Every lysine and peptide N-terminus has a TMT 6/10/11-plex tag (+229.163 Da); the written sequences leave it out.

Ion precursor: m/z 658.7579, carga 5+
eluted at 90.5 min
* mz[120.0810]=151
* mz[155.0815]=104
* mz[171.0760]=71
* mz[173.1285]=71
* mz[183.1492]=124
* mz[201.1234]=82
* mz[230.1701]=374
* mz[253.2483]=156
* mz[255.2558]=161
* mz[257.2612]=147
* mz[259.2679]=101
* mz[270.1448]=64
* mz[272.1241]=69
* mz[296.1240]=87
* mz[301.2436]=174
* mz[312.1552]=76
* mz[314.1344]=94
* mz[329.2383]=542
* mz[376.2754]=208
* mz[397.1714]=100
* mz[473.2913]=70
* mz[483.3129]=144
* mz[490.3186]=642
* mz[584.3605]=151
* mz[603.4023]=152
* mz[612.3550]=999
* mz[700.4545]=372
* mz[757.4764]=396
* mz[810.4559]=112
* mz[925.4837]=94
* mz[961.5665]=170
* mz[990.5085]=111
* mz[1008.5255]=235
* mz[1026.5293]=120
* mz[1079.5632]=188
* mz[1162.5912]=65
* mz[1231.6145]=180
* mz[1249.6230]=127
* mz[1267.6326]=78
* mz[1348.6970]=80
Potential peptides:
1. VPGEPTDTATSVVETVTSTVQGFGPINK - very likely
PTMs: only the fixed ones; Molecular formula: C139[13C]8H239N33[15N]2O49; Explained intensity: 78%; Bond coverage: 12 of 27; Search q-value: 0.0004; Protein: Oil body-associated protein 1A (KIW84_052913, A0A9D4WRN6); Taxon: Pisum sativum; Precursor neutral mass: 3288.753 Da
Fragment annotation: 612.3550 b4, 490.3186 y2, 329.2383 b1, 757.4764 y5, 230.1701 tag ion, 700.4545 y4, 1008.5255 b8-H2O, 376.2754 y1, 1079.5632 b9-H2O, 301.2436 a1, 961.5665 y7, 603.4023 y3, 584.3605 a4, 120.0810 immonium F, 483.3129 b3, 1026.5293 b8, 810.4559 b6, 155.0815 int(PG), 314.1344 int(PTD), 925.4837 b7, 296.1240 int(PTD-H2O), 201.1234 int(TV), 1267.6326 b11-H2O, 173.1285 int(TV-CO), 473.2913 y2-NH3

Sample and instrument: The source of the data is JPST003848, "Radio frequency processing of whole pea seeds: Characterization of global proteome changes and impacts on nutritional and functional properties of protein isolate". This one is from Lathyrus oleraceus subsp. oleraceus. Experimental condition: material: seed protein isolate. The enzyme used for digestion was trypsin. Run on Q Exactive.